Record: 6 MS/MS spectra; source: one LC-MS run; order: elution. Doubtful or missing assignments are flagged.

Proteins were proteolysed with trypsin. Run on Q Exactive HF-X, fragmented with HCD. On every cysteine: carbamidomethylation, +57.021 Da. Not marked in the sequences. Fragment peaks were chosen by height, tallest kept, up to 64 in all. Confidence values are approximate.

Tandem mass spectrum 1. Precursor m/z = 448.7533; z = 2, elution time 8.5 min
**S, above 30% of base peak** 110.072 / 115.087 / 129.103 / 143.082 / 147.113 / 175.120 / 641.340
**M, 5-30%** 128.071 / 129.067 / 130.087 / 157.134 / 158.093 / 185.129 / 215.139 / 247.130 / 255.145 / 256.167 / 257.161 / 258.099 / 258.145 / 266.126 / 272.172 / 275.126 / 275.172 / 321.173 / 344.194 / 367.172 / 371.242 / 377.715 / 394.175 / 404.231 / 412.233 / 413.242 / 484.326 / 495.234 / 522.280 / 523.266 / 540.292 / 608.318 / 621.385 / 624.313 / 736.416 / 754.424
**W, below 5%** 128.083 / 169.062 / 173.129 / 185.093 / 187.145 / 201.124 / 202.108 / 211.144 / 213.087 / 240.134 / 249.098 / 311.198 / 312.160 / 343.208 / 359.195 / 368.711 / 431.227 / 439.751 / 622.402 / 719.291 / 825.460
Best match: AALTQHQK
Reliability: 99%
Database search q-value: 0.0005; Residues the ladder does not order: none
Interpreted peaks: 147.113 -> y1 +K, 275.172 -> y2 +Q, 412.233 -> y3 +H, 540.292 -> y4 +Q, 641.340 -> y5 +T, 321.173 -> y5(2+), 754.424 -> y6 +L, 377.715 -> y6(2+), 825.460 -> y7 +A, 143.082 -> b2 +AA, 256.167 -> b3 +L, 129.103 -> y1-18, 130.087 -> y1-17, 257.161 -> y2-18, 258.145 -> y2-17, 522.280 -> y4-18, 523.266 -> y4-17, 624.313 -> y5-17, 736.416 -> y6-18, 368.711 -> y6-18(2+), 404.231 -> y7-18(2+), 115.087 -> a2, 439.751 -> p-18(2+), 157.134 -> int(AL-28), 185.129 -> int(AL), 187.145 -> int(LT-28), 215.139 -> int(LT), 266.126 -> int(QH), 367.172 -> int(TQH), 495.234 -> int(TQHQ), 110.072 -> Imm-H

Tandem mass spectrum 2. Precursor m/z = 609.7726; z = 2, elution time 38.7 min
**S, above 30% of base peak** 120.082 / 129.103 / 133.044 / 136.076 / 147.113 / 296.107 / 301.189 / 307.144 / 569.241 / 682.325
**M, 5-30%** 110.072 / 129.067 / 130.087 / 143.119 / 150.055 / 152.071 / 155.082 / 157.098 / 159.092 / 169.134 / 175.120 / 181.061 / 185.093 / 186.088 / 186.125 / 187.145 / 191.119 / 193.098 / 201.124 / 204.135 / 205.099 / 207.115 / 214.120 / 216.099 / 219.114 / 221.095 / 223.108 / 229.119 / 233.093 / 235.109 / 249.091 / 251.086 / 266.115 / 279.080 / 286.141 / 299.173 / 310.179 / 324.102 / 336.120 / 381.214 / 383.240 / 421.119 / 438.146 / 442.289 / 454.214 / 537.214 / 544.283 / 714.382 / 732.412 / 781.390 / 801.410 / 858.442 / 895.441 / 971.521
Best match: CYNVIDFCK
Reliability: 99%
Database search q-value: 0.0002; Residues the ladder does not order: C1-Y2
Interpreted peaks: 147.113 -> y1 +K, 307.144 -> y2 +C, 454.214 -> y3 +F, 569.241 -> y4 +D, 682.325 -> y5 +I, 781.390 -> y6 +V, 895.441 -> y7 +N, 324.102 -> b2 +CY, 438.146 -> b3 +N, 537.214 -> b4 +V, 129.103 -> y1-18, 130.087 -> y1-17, 421.119 -> b3-17, 133.044 -> a1, 296.107 -> a2, 186.125 -> int(NV-28), 201.124 -> int(ID-28), 214.120 -> int(NV), 229.119 -> int(ID), 120.082 -> Imm-F, 136.076 -> Imm-Y

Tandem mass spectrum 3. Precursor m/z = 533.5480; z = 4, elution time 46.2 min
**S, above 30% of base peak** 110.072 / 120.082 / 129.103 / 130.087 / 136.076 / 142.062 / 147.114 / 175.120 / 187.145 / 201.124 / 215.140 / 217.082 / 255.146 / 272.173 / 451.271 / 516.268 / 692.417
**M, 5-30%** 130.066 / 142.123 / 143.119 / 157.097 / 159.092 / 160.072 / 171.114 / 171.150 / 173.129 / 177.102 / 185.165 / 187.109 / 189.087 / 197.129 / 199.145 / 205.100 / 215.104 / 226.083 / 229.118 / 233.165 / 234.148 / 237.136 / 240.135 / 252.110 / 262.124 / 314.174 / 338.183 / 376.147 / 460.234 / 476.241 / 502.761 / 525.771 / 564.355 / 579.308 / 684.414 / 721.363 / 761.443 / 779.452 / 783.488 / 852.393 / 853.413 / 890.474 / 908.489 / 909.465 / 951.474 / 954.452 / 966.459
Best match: VSALVAAGVDVVVVDTAHGHSK
Reliability: 90%
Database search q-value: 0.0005; Residues the ladder does not order: V1-S2, A3-V12, D15-H20
Interpreted peaks: 147.114 -> y1 +K, 234.148 -> y2 +S, 852.393 -> y8, 951.474 -> y9 +V, 476.241 -> y9(2+), 525.771 -> y10(2+) +V, 187.109 -> b2 +VS, 129.103 -> y1-18, 130.087 -> y1-17, 177.102 -> y3-18(2+), 240.135 -> b3-18, 110.072 -> Imm-H

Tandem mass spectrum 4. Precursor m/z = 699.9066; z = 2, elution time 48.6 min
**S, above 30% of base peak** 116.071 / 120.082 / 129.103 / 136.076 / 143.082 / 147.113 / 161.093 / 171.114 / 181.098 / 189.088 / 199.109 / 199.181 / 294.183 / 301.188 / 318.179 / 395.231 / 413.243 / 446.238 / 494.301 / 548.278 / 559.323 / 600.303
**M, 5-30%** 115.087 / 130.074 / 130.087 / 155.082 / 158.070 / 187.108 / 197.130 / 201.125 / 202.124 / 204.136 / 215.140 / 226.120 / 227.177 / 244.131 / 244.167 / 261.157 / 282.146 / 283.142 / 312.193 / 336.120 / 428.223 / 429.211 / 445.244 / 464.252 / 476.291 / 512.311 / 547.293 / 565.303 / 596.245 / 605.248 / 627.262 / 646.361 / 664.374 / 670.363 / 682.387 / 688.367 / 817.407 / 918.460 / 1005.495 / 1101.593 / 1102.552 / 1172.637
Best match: LLAADGEQLLLSR
Reliability: 60%
Interpreted peaks: 1101.593 -> y10, 1172.637 -> y11 +A, 227.177 -> b2 +LL, 199.181 -> a2

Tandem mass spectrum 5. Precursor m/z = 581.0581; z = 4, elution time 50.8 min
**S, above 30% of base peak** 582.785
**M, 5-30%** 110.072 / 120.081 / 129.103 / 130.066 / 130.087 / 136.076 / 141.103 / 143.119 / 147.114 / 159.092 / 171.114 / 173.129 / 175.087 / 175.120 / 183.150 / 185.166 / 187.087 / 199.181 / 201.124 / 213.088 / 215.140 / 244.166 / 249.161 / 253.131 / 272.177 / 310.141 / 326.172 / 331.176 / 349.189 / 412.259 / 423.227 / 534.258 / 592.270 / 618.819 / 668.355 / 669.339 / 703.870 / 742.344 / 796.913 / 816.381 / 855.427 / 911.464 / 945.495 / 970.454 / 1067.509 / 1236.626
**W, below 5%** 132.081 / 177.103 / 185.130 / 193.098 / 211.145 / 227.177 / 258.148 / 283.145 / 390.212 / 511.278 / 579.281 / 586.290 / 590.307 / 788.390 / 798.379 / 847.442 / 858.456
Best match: IWSLGATWAVGPHSFTVAHQR
Reliability: 98%
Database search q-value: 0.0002; Residues the ladder does not order: I1-L4, G5-A6, P12-H13, F15-V17, A18-Q20
Interpreted peaks: 175.120 -> y1 +R, 511.278 -> y4 +AHQ, 858.456 -> y7 +FTV, 945.495 -> y8 +S, 590.307 -> y10(2+) +PH, 1236.626 -> y11 +G, 618.819 -> y11(2+), 668.355 -> y12(2+) +V, 703.870 -> y13(2+) +A, 796.913 -> y14(2+) +W, 847.442 -> y15(2+) +T, 911.464 -> y17(2+) +GA, 788.390 -> y14-17(2+), 272.177 -> a2, 258.148 -> int(SLG), 669.339 -> int(PHSFTV), 110.072 -> Imm-H, 120.081 -> Imm-F, 159.092 -> Imm-W

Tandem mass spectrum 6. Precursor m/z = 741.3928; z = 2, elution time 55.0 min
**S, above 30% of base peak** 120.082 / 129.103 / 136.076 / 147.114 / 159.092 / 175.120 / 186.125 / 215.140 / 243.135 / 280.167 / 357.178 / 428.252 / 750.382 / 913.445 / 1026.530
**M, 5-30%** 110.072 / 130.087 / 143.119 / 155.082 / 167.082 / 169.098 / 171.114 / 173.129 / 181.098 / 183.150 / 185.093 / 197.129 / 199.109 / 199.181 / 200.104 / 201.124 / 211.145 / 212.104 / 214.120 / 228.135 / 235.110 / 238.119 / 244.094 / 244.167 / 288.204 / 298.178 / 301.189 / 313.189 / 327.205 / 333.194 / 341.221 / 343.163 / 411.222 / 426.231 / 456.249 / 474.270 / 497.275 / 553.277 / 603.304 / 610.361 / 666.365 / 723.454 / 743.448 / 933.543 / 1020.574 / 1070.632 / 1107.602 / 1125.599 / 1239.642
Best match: LENVLYFEALDR
Reliability: 99%
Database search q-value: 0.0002; Residues the ladder does not order: L1-E2, F7-E8, A9-D11
Interpreted peaks: 175.120 -> y1 +R, 474.270 -> y4 +ALD, 750.382 -> y6 +FE, 913.445 -> y7 +Y, 1026.530 -> y8 +L, 1125.599 -> y9 +V, 1239.642 -> y10 +N, 243.135 -> b2 +LE, 357.178 -> b3 +N, 456.249 -> b4 +V, 215.140 -> a2, 428.252 -> a4, 186.125 -> int(NV-28), 214.120 -> int(NV), 244.094 -> int(EN), 327.205 -> int(NVL), 343.163 -> int(ENV), 120.082 -> Imm-F, 136.076 -> Imm-Y